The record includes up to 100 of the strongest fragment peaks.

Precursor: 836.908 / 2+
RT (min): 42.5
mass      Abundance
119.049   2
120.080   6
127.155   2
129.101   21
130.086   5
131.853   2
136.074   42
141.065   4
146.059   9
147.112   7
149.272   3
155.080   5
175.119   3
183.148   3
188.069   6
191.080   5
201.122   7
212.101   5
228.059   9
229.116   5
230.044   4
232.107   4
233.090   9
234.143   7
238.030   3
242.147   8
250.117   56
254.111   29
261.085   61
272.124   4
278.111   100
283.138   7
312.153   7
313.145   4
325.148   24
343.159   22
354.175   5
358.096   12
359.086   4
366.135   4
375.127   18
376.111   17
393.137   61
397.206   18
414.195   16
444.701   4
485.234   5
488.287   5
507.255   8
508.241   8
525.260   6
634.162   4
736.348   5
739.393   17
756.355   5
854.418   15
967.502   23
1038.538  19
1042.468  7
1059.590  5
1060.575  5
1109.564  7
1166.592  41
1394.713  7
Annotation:
| m/z | ion |
|---|---|
| 147.112 | y1 +K |
| 234.143 | y2 +S |
| 397.206 | y3 +Y |
| 525.260 | y4 +Q |
| 739.393 | y6 +TI |
| 854.418 | y7 +D |
| 967.502 | y8 +L |
| 1038.538 | y9 +A |
| 1109.564 | y10 +A |
| 1166.592 | y11 +G |
| 1394.713 | y13 +DI |
| 278.111 | b2 +NY |
| 393.137 | b3 +D |
| 129.101 | y1-H2O |
| 130.086 | y1-NH3 |
| 507.255 | y4-H2O |
| 508.241 | y4-NH3 |
| 261.085 | b2-NH3 |
| 375.127 | b3-H2O |
| 376.111 | b3-NH3 |
| 250.117 | a2 |
| 201.122 | DI-CO internal |
| 229.116 | DI internal |
| 242.147 | IQ internal |
| 136.074 | immonium Y |
Matches:
* NYDIGAALDTIQYSK via the M+1 peak, probable, 90%
Mods: none
Molecular formula: C74H114N18O26
Calculated monoisotopic mass: 1670.8152 Da
Bonds covered: 12 of 14
Measured neutral mass: 1671.801 Da (M+1 peak)

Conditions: The sample derives from Homo sapiens. Digestion enzyme: trypsin. Fragmentation by HCD.